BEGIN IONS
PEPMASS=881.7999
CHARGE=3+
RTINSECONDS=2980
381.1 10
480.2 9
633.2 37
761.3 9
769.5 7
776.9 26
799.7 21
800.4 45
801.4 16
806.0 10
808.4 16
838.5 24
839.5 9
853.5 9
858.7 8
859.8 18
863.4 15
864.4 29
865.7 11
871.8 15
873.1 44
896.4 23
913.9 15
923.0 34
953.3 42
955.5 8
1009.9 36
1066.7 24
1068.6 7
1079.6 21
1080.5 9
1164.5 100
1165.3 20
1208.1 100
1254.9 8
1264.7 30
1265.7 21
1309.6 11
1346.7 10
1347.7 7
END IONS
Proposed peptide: TQSPVLLNPQVHVTEEAPAETVQR (90%)
Mods: none
Calculated mass: 2642.3664 Da
Error: +4.3 ppm
Share of listed intensity explained: 34%
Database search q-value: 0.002
Taxon: Acidithiobacillus caldus
Neutral mass: 2642.378 Da
Stretches of unproven order: T1-S3, P4-L6, P9-A17, P18-R24
Interpreted peaks: y7 at 800.4, y7 isotope at 801.4, y15-H2O(2+) at 838.5, b8 at 853.5, y16(2+) at 896.4, b17-H2O(2+) or b17-NH3(2+) at 913.9, y17(2+) at 953.3, y18(2+) at 1009.9, y21(2+) at 1164.5

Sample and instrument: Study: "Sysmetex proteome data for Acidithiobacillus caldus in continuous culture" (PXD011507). Sample organism: Acidithiobacillus caldus. The sample: strain: DSM 8584; genome: GCF_000175575.2; setting: axenic continuous culture, 38 °C; medium: Mackintosh basal salt medium with 5 mM potassium tetrathionate, pH 2.0. The sample was digested using trypsin. MS/MS on LTQ Orbitrap Elite, fragmentation by CID. MS2 resolution: low (0.5 m/z tolerance).